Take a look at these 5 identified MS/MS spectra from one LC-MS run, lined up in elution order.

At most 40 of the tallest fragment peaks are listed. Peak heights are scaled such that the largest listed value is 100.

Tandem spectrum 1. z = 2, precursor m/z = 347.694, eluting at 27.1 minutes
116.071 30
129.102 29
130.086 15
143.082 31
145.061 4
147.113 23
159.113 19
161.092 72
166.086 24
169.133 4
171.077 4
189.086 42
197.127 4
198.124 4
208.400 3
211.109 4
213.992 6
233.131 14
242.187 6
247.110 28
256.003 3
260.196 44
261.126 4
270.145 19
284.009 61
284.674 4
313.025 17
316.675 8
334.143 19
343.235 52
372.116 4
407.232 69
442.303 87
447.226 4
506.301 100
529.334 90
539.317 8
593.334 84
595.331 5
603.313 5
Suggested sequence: TSVM[Oxidation]LK
Confidence in the match: near certain
Close rivals: none close
Monoisotopic mass: 693.3731 Da
Protein match: Telomeric repeat-binding factor 1 (TERF1, P54274)
Order not shown by the fragments: none
Peak identities: 129.10 [y(1)-H2O] | 130.09 [y(1)-NH3] | 147.11 [y(1)] | 161.09 [a(2)] | 171.08 [b(2)-H2O] | 189.09 [b(2)] | 233.13 [internal M[Oxidation]L-CO] | 242.19 [y(2)-H2O] | 247.11 [internal VM[Oxidation]] | 260.20 [y(2)] | 261.13 [internal M[Oxidation]L] | 270.15 [b(3)-H2O] | 334.14 [internal SVM[Oxidation]] | 343.24 [y(3)-CH4SO] | 407.23 [y(3)] | 442.30 [y(4)-CH4SO] | 447.23 [internal SVM[Oxidation]L] | 506.30 [y(4)] | 529.33 [y(5)-CH4SO] | 593.33 [y(5)]

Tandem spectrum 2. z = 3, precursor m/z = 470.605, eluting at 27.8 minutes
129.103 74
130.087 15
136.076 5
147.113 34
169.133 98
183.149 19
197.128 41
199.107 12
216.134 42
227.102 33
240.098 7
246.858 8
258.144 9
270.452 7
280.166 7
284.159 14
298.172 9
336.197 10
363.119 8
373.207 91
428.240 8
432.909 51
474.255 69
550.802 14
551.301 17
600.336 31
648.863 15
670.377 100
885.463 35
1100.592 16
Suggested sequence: IPVSKSQPVTPEK
Confidence in the match: near certain
Close rivals: none close
Monoisotopic mass: 1408.7926 Da
Protein match: Telomeric repeat-binding factor 1 (TERF1, P54274)
Order not shown by the fragments: S4-K5, S6-Q7, P8-V9, P11-E12
Peak identities: 129.10 [y(1)-H2O] | 130.09 [y(1)-NH3] | 147.11 [y(1)] | 169.13 [internal PV-CO] | 183.15 [a(2)] | 197.13 [internal PV] | 199.11 [internal TP] | 216.13 [internal SK] | 227.10 [internal PE] | 258.14 [y(2)-H2O] | 284.16 [internal PVS] | 298.17 [b(6)-NH3(2+)] | 373.21 [y(3)] | 432.91 [y(12)(3+)] | 474.26 [y(4)] | 550.80 [y(10)(2+)] | 551.30 [y(10)(2+) 13C] | 600.34 [y(11)(2+)] | 648.86 [y(12)(2+)] | 670.38 [y(6)] | 885.46 [y(8)] | 1100.59 [y(10)]

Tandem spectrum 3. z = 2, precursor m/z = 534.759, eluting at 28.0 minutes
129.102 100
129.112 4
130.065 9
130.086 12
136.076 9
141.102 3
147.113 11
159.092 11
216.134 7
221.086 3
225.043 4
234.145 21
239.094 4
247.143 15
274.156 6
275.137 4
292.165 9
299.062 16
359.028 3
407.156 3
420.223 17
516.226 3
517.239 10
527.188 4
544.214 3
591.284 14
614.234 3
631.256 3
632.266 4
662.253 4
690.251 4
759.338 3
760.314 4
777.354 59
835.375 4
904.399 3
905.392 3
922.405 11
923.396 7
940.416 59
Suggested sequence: KYGEGNWSK
Confidence in the match: near certain
Close rivals: none close
Monoisotopic mass: 1067.5036 Da
Protein match: Telomeric repeat-binding factor 1 (TERF1, P54274)
Order not shown by the fragments: G3-E4, G5-N6
Peak identities: 129.10 [y(1)-H2O] | 130.09 [y(1)-NH3] | 136.08 [immonium Y] | 147.11 [y(1)] | 159.09 [immonium W] | 216.13 [y(2)-H2O] | 234.15 [y(2)] | 274.16 [b(2)-H2O] | 275.14 [b(2)-NH3] | 292.17 [b(2)] | 407.16 [internal YGEG] | 420.22 [y(3)] | 517.24 [b(5)-H2O] | 591.28 [y(5)] | 632.27 [b(6)-NH3] | 759.34 [y(7)-H2O] | 777.35 [y(7)] | 835.38 [b(7)] | 904.40 [b(8)-H2O] | 922.41 [b(8)] | 923.40 [y(8)-NH3] | 940.42 [y(8)]

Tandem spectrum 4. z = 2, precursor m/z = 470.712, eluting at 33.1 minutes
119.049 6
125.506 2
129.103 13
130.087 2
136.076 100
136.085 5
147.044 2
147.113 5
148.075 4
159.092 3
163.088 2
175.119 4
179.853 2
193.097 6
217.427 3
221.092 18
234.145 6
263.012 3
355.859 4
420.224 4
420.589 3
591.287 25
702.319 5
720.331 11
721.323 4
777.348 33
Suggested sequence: YGEGNWSK
Confidence in the match: near certain
Close rivals: none close
Monoisotopic mass: 939.4086 Da
Protein match: Telomeric repeat-binding factor 1 (TERF1, P54274)
Order not shown by the fragments: G4-N5
Peak identities: 129.10 [y(1)-H2O] | 130.09 [y(1)-NH3] | 136.08 [immonium Y] | 147.11 [y(1)] | 159.09 [immonium W] | 193.10 [a(2)] | 221.09 [b(2)] | 234.15 [y(2)] | 420.22 [y(3)] | 591.29 [y(5)] | 702.32 [y(6)-H2O] | 720.33 [y(6)] | 777.35 [y(7)]

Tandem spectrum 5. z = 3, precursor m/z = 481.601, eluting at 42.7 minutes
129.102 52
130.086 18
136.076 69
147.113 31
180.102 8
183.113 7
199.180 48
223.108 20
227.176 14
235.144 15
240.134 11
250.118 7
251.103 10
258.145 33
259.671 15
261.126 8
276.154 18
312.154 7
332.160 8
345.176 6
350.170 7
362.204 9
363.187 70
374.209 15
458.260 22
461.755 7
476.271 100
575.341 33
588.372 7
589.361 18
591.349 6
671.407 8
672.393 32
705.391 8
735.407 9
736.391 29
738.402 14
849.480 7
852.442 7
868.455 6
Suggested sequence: IKSYVNYVLSEK
Confidence in the match: near certain
Close rivals: none close
Monoisotopic mass: 1441.7817 Da
Protein match: Telomeric repeat-binding factor 1 (TERF1, P54274)
Order not shown by the fragments: I1-V5
Peak identities: 129.10 [y(1)-H2O] | 130.09 [y(1)-NH3] | 136.08 [immonium Y] | 147.11 [y(1)] | 223.11 [internal SY-CO] | 251.10 [internal SY] | 258.15 [y(2)-H2O] | 276.15 [y(2)] | 332.16 [internal SYV-H2O] | 345.18 [y(3)-H2O] | 350.17 [internal SYV] | 363.19 [y(3)] | 458.26 [y(4)-H2O] | 476.27 [y(4)] | 575.34 [y(5)] | 591.35 [b(5)] | 705.39 [b(6)] | 738.40 [y(6)] | 852.44 [y(7)] | 868.46 [b(7)]

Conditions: This one is from Homo sapiens. Enzyme: trypsin. Fragmentation | HCD.